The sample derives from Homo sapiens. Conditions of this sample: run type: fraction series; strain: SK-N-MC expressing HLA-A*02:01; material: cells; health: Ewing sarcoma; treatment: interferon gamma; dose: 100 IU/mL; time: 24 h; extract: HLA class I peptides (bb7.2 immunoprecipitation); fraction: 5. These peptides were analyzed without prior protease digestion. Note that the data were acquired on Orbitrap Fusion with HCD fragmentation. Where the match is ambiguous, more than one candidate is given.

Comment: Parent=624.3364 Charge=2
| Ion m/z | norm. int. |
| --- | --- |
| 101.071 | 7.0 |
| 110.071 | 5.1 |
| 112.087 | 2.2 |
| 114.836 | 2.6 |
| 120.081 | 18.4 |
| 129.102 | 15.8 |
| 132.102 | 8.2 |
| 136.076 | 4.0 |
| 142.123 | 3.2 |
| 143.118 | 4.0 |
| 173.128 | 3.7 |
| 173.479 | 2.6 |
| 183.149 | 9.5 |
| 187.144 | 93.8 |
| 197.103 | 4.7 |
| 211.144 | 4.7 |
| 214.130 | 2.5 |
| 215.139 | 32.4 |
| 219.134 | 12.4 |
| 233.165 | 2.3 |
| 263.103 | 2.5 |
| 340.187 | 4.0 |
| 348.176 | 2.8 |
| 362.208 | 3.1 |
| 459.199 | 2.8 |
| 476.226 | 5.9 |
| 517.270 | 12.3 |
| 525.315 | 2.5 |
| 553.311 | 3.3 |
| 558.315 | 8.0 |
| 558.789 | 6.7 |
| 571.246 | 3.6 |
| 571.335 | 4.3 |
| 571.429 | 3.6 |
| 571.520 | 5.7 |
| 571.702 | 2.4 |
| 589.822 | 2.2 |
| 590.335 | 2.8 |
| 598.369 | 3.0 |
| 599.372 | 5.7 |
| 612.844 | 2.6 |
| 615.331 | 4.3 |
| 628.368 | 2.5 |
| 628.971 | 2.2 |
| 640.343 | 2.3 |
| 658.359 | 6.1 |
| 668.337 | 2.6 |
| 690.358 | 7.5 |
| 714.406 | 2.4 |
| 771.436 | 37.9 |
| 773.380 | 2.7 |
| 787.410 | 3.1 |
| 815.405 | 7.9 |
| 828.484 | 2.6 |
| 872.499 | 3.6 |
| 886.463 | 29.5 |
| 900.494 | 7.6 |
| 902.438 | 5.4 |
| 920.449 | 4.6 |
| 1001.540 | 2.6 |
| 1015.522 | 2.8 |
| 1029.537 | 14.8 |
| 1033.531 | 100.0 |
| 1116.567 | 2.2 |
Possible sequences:
1. TLFDGRPIESL 99%
Calculated monoisotopic mass: 1246.6558 Da
Precursor error: +2.0 ppm
Intensity explained: 76%
Backbone bonds with an ion: 8 of 10
Residues the ladder does not order: T1-L2, G5-R6
Labelled peaks:
* 112.087 = imm R-NH3
* 120.081 = imm F
* 132.102 = y1
* 183.149 = PI-CO internal
* 187.144 = a2
* 211.144 = PI internal
* 214.130 = GR internal
* 215.139 = b2
* 219.134 = y2
* 263.103 = FD internal
* 340.187 = PIE internal
* 348.176 = y3
* 362.208 = b3
* 476.226 = FDGR internal
* 517.270 = y9^2
* 558.315 = y5
* 558.789 = b10^2
* 615.331 = precursor-H2O^2
* 690.358 = b6
* 771.436 = y7
* 787.410 = b7
* 872.499 = a8
* 886.463 = y8
* 900.494 = b8
* 1001.540 = a9
* 1015.522 = y9-H2O
* 1029.537 = b9
* 1033.531 = y9
* 1116.567 = b10